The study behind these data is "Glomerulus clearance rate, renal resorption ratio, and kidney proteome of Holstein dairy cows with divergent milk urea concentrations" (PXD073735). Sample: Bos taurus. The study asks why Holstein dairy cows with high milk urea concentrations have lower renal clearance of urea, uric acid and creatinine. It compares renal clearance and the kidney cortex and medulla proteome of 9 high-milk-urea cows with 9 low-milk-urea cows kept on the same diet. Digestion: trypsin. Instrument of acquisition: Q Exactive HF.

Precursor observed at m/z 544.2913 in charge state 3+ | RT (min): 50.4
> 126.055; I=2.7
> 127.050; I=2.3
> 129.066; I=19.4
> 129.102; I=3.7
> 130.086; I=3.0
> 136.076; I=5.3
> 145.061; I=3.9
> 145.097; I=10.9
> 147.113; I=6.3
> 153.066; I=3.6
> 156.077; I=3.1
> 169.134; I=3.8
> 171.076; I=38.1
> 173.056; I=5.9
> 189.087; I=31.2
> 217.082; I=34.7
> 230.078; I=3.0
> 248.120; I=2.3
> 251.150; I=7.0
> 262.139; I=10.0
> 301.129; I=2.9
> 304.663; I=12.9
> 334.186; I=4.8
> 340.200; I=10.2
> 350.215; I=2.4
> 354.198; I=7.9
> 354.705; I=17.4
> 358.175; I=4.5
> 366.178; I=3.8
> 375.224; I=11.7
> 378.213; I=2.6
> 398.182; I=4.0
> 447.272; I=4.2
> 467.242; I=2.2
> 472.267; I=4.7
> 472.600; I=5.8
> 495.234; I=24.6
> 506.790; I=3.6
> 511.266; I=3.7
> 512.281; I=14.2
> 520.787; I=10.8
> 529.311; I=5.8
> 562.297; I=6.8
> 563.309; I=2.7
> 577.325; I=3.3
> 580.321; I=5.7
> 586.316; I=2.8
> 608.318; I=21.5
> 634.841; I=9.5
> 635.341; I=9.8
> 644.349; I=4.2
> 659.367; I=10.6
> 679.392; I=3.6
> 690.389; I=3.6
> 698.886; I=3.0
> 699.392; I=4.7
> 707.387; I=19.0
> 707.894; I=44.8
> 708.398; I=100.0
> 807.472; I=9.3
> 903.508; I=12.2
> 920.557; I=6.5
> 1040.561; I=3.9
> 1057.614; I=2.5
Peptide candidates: {"TDPPYHLVPVHLDK": 0.99}
Calculated monoisotopic mass: 1629.8515 Da; Precursor mass error: +0.4 ppm; Share of listed intensity explained: 68%; Bonds covered: 10 of 13; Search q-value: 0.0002; Taxon: Bos taurus
Ion assignments: y1 147.11, y2 262.14, y3 375.22, y4 512.28, y6 708.40, y6++ 354.71, y7 807.47, y8 920.56, y9 1057.61, y9++ 529.31, y11++ 659.37, y12++ 707.89, y12+++ 472.27, b2 217.08, y1-H2O 129.10, y1-NH3 130.09, y6-H2O 690.39, y12-H2O++ 698.89, a2 189.09, int. HL 251.15, int. YH 301.13, int. PVH 334.19, int. HLV 350.22, int. PPY 358.18, int. HLD 366.18, int. PYH 398.18, int. HLVP 447.27, int. PPYH 495.23, int. PYHL 511.27, int. PVHLD 562.30, int. PPYHL 608.32, int. PPYHLV 707.39, Y immonium 136.08, y12+++ isotope 472.60, y12-H2O++ isotope 699.39